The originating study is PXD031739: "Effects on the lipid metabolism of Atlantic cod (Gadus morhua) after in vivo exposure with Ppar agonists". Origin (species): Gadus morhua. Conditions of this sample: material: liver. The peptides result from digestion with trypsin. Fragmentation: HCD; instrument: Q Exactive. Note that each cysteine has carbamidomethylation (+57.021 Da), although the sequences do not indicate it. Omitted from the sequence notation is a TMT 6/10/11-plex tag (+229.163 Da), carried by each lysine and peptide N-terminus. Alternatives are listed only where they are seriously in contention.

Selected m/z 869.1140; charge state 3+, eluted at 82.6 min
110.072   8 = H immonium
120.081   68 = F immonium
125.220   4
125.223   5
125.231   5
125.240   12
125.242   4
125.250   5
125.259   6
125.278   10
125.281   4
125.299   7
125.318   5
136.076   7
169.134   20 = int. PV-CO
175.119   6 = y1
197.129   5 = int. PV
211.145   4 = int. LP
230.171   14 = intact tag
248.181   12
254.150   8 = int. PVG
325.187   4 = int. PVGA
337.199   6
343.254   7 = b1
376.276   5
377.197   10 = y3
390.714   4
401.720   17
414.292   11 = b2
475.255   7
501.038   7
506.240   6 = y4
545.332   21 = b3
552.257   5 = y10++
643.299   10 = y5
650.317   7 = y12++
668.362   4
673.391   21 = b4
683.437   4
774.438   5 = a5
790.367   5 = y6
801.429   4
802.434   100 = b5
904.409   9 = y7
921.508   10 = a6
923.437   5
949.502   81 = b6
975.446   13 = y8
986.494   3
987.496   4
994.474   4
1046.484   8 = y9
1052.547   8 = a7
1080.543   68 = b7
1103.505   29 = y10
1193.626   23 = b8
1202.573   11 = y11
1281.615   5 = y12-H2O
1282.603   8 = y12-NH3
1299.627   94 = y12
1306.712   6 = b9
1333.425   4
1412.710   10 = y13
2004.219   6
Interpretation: LAMQEFMILPVGAANFHEAMR
Assignment confidence: 99%
Molecular formula: C114[13C]4H186N29[15N]O30S3 | Calculated mass: 2604.3218 Da | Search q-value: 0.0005 | Source protein: Beta-enolase (eno3, A0A8C5C5F8) | Measured neutral mass: 2604.320 Da | Stretches of unproven order: A19-M20